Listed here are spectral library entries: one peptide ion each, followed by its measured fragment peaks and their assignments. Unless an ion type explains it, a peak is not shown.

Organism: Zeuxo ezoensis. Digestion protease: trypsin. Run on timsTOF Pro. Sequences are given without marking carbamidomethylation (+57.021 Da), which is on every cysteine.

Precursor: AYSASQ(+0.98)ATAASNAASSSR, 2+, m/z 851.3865
[
304.132	96 b3-18
349.184	86 y3
375.172	93 b4-18
393.176	136 b4
436.211	123 y4
452.208	115 y10-18^2
591.231	382 b6-18
609.249	236 b6
652.292	167 a7
662.275	232 b7-18
680.272	473 b7
692.326	336 y7
763.322	314 b8-18
779.359	845 y8
781.337	447 b8
807.363	103 y17-17^2
834.361	400 b9-18
842.377	393 parent-18^2
905.391	141 b10-18
921.426	992 y10
992.423	77 b11-18
1004.460	134 y11-18
1010.427	156 b11
1022.472	385 y11
1093.514	1000 y12
1195.507	158 b13
1222.549	214 y13
1309.594	268 y14
1467.665	221 y16
1468.666	361 y16 M+1
]
ID confidence: almost certain, 99%